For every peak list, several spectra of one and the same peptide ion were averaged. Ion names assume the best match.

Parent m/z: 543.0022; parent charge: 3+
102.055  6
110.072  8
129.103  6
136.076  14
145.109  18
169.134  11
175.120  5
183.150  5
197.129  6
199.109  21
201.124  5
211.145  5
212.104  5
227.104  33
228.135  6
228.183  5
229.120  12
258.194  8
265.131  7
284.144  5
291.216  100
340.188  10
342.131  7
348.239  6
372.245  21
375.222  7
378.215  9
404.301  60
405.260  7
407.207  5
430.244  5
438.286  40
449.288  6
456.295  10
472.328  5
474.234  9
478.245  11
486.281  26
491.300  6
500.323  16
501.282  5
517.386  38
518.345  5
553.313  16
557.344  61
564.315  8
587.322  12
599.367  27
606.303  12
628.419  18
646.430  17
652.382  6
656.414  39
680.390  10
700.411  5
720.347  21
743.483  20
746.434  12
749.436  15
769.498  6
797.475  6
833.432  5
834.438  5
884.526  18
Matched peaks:
291.216,y1 +K(itraq4)
404.301,y2 +I
517.386,y3 +I
646.430,y4 +E
743.483,y5 +P
372.245,y5^2+
258.194,b1 +(itraq4)-L
500.323,b3 +EL
557.344,b4 +G
656.414,b5 +V
769.498,b6 +L
884.526,b7 +D
628.419,y4-H2O
472.328,a3
199.109,PE-CO internal
201.124,LD-CO internal
227.104,PE internal
229.120,LD internal
340.188,PEI internal
342.131,DPE internal
102.055,imm E
145.109,cleaved tag
Candidates, best first:
- (itraq4)-LELGVLDPEIIK(itraq4)	99%
PTMs: an iTRAQ 4-plex tag on the N-terminus and an iTRAQ 4-plex tag on K12 | Molecular formula: C70[13C]6H131N15[15N]2O21 | Share of listed intensity explained: 57%

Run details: Organism: Plasmodium falciparum. Fragmentation was done with HCD.